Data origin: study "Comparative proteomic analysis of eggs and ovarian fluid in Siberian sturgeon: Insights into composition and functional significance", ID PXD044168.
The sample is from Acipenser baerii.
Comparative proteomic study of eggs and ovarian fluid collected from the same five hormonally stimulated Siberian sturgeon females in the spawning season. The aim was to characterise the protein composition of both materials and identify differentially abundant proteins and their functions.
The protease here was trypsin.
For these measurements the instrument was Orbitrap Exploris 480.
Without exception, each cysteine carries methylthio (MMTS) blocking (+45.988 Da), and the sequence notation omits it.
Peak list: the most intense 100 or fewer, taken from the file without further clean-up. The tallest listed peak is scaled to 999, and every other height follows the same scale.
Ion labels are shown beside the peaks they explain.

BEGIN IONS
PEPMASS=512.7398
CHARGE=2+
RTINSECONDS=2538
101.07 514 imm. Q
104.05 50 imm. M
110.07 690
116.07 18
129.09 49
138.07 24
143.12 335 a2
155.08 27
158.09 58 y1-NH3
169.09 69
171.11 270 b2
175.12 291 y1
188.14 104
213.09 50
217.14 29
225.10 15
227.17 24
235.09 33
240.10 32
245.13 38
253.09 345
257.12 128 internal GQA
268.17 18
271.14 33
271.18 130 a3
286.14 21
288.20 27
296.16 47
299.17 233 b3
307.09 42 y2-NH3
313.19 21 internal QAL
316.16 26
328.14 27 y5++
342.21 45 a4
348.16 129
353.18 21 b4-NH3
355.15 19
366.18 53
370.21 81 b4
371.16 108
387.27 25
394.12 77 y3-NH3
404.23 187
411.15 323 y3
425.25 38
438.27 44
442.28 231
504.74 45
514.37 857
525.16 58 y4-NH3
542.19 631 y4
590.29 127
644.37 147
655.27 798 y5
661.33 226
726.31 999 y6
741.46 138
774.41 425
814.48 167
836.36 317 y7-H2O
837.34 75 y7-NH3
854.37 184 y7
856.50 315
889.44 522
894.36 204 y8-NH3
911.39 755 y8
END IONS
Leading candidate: LGQALMSCR [0.99]
Theoretical neutral mass: 1023.4664 Da
Matched intensity: 55%
Backbone bonds with an ion: 7 of 8